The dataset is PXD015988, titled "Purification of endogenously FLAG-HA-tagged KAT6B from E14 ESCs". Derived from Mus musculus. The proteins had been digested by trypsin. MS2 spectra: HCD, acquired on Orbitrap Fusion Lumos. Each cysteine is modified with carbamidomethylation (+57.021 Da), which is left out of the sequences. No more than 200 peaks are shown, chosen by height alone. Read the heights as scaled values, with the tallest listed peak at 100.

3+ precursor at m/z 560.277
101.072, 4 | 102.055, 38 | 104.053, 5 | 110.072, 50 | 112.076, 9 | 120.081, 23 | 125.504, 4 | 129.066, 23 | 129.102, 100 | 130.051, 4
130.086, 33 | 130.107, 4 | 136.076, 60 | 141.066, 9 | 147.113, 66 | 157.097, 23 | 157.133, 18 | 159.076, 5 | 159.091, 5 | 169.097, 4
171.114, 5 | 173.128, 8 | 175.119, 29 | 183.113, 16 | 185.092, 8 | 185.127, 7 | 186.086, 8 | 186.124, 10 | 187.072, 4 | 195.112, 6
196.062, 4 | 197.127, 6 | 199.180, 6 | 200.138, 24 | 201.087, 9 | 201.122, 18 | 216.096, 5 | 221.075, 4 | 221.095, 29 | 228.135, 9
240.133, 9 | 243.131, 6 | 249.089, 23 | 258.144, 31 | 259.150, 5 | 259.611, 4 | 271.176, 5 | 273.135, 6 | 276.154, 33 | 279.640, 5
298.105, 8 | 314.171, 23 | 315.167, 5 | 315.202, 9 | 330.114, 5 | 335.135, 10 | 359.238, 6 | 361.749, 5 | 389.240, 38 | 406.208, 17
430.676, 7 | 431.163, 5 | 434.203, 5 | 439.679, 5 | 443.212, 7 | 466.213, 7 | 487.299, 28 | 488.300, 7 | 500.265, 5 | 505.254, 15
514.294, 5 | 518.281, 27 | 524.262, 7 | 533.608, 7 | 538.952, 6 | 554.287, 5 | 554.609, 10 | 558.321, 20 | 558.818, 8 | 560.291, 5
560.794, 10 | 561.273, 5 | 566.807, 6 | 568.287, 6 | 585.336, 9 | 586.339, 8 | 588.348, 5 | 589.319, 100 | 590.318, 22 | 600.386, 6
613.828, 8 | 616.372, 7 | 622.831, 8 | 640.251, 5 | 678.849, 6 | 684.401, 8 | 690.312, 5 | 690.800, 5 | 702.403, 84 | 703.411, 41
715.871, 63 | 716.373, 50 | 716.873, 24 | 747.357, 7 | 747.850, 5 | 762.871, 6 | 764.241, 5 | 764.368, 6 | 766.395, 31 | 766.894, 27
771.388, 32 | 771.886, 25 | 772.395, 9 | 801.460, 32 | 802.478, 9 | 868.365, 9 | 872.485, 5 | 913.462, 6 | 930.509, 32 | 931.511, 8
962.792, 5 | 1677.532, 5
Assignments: {"147.113": "y1 +K", "276.154": "y2 +E", "389.240": "y3 +I", "518.281": "y4 +E", "589.319": "y5 +A", "702.403": "y6 +I", "801.460": "y7 +V", "930.509": "y8 +E", "558.321": "y10 2+ +GK", "622.831": "y11 2+ +E", "715.871": "y13 2+ +GE", "766.395": "y14 2+ +T", "249.089": "b2 +M[Oxidation]T", "439.679": "b8 2+", "129.102": "y1-H2O", "130.086": "y1-NH3", "258.144": "y2-H2O", "500.265": "y4-H2O", "684.401": "y6-H2O", "613.828": "y11-H2O 2+", "678.849": "y12-NH3 2+", "185.092": "b2-CH4SO", "430.676": "b8-H2O 2+", "431.163": "b8-NH3 2+", "221.095": "a2", "554.609": "prec-NH3 3+", "141.066": "internal-TG-H2O", "157.133": "internal-IA-CO", "159.076": "internal-TG", "185.127": "internal-IA", "186.124": "internal-GK", "187.072": "internal-GE", "201.087": "internal-AE", "314.171": "internal-IAE", "315.167": "internal-EGK", "443.212": "internal-AEIE", "102.055": "immonium E", "104.053": "immonium M", "130.107": "y1-H2O isotope", "259.150": "y2-H2O isotope", "558.818": "y10 2+ isotope", "590.318": "y5 isotope", "703.411": "y6 isotope", "716.373": "y13 2+ isotope", "716.873": "y13 2+ 2nd isotope", "766.894": "y14 2+ isotope", "931.511": "y8 isotope"}
Top hit: M[Oxidation]TGEEGKEVIAEIEK
Assignment confidence: very high
Modified residues: oxidation on M1 | Matched intensity: 60% | Backbone bonds with an ion: 12 of 14 | Protein: Telomere-associated protein RIF1 (Rif1, Q6PR54) | Protein positions: 37-51